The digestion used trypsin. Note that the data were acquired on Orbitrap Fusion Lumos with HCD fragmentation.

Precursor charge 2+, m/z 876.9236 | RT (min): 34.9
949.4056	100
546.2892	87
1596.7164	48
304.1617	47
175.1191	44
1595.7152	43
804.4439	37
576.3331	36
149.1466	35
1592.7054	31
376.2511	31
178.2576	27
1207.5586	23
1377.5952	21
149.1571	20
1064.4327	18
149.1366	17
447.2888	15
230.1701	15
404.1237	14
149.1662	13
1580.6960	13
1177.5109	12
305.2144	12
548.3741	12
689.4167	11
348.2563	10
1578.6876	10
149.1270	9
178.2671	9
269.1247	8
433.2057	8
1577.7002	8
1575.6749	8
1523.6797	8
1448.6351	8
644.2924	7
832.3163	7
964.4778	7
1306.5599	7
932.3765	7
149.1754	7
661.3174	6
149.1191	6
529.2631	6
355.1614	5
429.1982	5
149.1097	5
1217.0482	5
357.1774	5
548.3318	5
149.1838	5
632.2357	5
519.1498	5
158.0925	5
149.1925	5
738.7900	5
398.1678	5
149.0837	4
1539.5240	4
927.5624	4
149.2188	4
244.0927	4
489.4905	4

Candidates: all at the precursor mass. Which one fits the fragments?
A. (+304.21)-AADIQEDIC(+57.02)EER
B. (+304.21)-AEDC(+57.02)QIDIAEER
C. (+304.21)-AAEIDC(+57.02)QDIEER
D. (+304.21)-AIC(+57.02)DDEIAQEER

Result: C, (+304.21)-AAEIDC(+57.02)QDIEER.

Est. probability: 0.99
Peak labels: y1 (175.12), y2 (304.16), y3 (433.21), y4 (546.29), y5 (661.32), y7 (949.41), y8 (1064.43), y9 (1177.51), y10 (1306.56), y11 (1377.60), b1 (376.25), b2 (447.29), b3 (576.33), b4 (689.42), b5 (804.44), b6 (964.48), b8 (1207.56), y1-NH3 (158.09), y4-NH3 (529.26), y5-NH3 (644.29), y7-NH3 (932.38), a1 (348.26), a3 (548.33), internal-QD (244.09), internal-QDI (357.18), internal-DC(+57.02)Q (404.12), internal-AEID (429.20), internal-DC(+57.02)QD (519.15), intact tag (305.21)